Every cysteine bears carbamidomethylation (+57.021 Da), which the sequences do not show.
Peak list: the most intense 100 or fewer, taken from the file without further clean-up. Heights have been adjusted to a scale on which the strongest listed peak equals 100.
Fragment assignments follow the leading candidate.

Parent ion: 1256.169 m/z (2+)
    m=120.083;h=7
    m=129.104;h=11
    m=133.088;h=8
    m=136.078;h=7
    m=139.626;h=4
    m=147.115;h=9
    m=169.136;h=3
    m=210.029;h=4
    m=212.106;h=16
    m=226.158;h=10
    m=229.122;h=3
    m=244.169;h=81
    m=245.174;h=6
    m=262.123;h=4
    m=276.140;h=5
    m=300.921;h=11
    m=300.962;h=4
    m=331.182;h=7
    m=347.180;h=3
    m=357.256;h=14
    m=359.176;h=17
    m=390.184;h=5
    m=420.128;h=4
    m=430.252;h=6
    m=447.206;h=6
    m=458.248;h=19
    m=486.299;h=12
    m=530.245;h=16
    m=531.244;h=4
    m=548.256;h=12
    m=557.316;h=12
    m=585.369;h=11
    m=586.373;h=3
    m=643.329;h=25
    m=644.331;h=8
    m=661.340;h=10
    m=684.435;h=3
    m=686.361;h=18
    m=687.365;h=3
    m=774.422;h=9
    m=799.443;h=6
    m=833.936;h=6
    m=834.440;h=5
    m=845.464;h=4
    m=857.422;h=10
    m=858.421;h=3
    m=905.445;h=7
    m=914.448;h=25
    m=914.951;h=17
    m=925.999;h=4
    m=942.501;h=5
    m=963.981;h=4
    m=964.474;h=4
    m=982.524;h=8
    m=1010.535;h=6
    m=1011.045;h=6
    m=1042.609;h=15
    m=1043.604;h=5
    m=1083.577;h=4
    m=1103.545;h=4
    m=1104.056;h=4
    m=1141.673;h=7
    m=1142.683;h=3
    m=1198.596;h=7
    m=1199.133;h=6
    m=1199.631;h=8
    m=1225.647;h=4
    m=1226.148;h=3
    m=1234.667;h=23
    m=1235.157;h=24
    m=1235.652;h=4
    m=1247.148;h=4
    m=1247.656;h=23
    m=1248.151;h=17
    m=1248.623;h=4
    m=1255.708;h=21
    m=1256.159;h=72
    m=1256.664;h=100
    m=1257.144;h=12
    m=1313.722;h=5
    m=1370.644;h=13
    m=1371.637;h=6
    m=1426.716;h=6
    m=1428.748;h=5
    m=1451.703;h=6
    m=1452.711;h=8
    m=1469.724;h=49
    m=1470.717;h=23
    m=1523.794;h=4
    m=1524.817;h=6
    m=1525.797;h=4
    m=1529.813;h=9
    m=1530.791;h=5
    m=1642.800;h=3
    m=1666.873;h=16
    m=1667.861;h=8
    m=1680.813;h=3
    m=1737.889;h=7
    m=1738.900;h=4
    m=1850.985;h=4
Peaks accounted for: 120.08: immonium F, 129.10: y1-H2O, 147.12: y1, 212.11: int. PN, 226.16: y2-H2O, 229.12: int. VE, 244.17: y2, 245.17: y2+i, 262.12: b2, 276.14: int. FQ, 357.26: y3, 359.18: int. PNF, 390.18: b3, 447.21: b4, 458.25: int. VPNF, 486.30: y4, 530.25: b5-H2O, 531.24: b5-H2O+i, 548.26: b5, 557.32: int. PNFVV, 585.37: y5, 586.37: y5+i, 643.33: b6-H2O, 644.33: b6-H2O+i, 661.34: b6, 684.44: y6, 686.36: int. PNFVVE, 687.37: int. PNFVVE+i, 774.42: b7, 833.94: y15²⁺, 834.44: y15²⁺+i, 845.46: b8, 905.45: b17-H2O²⁺, 914.45: b17²⁺, 914.95: b17²⁺+i, 926.00: y17²⁺, 963.98: b18²⁺, 964.47: b18²⁺+i, 982.52: b9, 1042.61: y9, 1043.60: y9+i, 1083.58: b10, 1141.67: y10, 1142.68: y10+i, 1198.60: b11, 1199.13: y22²⁺, 1199.63: y22²⁺+i, 1247.15: precursor-H2O²⁺, 1247.66: precursor-NH3²⁺, 1248.15: precursor-NH3²⁺+i, 1256.16: precursor²⁺, 1256.66: precursor²⁺+i, 1313.72: y12, 1370.64: b13, 1371.64: b13+i, 1428.75: y13, 1451.70: b14-H2O, 1452.71: b14-NH3, 1469.72: b14, 1470.72: b14+i, 1529.81: y14, 1666.87: y15, 1680.81: b16, 1737.89: y16, 1738.90: y16+i, 1850.99: y17
Candidate: [+43.0058]-AFQGTLLAHTDGDVPNFVVEIPK - probable
Modifications: carbamylation on the N-terminus | Formula: C114H175N29O35 | Theoretical neutral mass: 2510.2805 Da | Matched intensity: 79% | Bonds covered: 20 of 22 | Protein match: Glucose-6-phosphate isomerase (pgi, A0A1D2LA04) | Position in protein: 365-387 | Organism: Brochothrix thermosphacta | Order not shown by the fragments: G12-D13, P15-N16

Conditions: Conditions of this sample: material: bacterial cells; medium: meat simulation medium; time: exponential growth phase. The proteins were cleaved with trypsin. Run on Q Exactive HF-X, fragmented with HCD.